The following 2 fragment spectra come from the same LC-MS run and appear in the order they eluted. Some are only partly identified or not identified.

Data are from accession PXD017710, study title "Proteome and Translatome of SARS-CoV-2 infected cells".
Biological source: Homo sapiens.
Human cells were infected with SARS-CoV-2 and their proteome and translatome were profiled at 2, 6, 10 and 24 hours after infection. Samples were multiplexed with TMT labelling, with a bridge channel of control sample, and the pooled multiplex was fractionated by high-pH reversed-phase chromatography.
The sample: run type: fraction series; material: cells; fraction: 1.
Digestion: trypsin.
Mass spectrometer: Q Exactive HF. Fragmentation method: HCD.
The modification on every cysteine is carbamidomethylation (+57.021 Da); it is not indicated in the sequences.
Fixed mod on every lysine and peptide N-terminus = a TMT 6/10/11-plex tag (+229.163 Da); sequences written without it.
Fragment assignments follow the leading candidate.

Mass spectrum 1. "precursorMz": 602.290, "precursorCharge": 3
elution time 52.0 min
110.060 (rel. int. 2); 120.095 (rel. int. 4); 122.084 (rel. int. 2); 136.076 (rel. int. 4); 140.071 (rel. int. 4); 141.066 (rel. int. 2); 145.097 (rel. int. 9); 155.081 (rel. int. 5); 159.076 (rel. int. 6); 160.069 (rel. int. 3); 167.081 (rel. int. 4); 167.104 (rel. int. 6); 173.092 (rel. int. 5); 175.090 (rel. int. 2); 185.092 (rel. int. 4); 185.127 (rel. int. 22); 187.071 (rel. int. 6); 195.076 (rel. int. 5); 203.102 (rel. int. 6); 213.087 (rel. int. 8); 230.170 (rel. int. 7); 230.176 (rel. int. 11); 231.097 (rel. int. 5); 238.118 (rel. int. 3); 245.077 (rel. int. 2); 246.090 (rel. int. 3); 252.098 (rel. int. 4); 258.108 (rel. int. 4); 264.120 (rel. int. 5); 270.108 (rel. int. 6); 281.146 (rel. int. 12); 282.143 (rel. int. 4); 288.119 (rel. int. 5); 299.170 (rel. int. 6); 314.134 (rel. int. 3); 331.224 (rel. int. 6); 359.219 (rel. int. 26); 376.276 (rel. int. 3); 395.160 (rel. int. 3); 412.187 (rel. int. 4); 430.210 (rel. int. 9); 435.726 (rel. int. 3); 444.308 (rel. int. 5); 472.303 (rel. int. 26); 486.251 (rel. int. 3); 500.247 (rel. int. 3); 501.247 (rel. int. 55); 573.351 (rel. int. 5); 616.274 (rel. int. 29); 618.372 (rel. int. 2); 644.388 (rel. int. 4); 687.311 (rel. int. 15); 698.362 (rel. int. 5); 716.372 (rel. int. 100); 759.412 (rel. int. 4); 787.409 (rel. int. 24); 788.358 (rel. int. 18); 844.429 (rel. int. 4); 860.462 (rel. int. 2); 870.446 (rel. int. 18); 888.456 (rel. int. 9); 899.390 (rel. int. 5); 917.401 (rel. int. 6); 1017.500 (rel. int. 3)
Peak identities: y8 (787.409); y9 (888.456); y10 (1017.500); b1 (359.219); b6 (788.358); b7 (917.401); y9-H2O (870.446); y9-H2O++ (435.726); y10-H2O++ (500.247); b7-H2O (899.390); a1 (331.224); int(GET-H2O) (270.108); int(GET) (288.119); whole tag (230.170)
Top hit: EGQ(deam)GEGETQEAAAAAR (prob. 30%)

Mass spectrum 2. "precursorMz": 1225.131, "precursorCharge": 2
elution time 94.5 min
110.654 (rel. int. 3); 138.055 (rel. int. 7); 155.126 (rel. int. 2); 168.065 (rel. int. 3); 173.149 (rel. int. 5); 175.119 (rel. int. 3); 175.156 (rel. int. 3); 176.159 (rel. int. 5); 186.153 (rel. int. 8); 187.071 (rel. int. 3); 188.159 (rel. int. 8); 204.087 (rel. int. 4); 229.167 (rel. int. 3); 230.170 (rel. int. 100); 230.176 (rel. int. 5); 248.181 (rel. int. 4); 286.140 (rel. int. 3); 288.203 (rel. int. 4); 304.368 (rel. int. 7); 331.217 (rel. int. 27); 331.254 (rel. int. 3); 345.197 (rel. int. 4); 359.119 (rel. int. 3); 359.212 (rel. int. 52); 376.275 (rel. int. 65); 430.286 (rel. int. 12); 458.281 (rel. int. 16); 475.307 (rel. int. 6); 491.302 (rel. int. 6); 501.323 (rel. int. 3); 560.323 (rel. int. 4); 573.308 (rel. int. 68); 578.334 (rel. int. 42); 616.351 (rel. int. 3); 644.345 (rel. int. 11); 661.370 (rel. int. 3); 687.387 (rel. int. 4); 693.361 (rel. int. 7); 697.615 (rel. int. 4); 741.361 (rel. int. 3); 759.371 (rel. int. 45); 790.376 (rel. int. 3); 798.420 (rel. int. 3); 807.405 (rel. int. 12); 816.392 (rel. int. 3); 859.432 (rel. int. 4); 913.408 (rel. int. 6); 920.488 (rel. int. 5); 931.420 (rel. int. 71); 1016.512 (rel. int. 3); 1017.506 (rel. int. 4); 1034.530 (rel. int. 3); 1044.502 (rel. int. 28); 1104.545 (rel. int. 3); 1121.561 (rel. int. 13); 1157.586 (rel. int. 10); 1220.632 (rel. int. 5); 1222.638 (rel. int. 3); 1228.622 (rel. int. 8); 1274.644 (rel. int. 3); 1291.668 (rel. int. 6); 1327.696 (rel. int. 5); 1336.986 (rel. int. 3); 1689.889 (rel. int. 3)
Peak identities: y1 (376.275); y2 (491.302); y3 (578.334); y4 (693.361); y5 (807.405); y6 (920.488); y7 (1034.530); y8 (1121.561); y9 (1220.632); y10 (1291.668); y14 (1689.889); b1 (359.212); b2 (458.281); b3 (573.308); b4 (644.345); b5 (759.371); b6 (816.392); b7 (931.420); b8 (1044.502); b9 (1157.586); b10 (1228.622); b11 (1327.696); y3-H2O (560.323); y5-NH3 (790.376); y7-H2O (1016.512); y7-NH3 (1017.506); y8-NH3 (1104.545); y10-NH3 (1274.644); b5-H2O (741.361); b7-H2O (913.408); a1 (331.217); a2 (430.286); a4 (616.351); int(DA) (187.071); int(VDA) (286.140); int(DADG) (359.119); whole tag (230.170)
Top hit: EVDADGDLIAVSNLNDSDK selected as M+1 (prob. 99%)
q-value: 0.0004; Order not shown by the fragments: none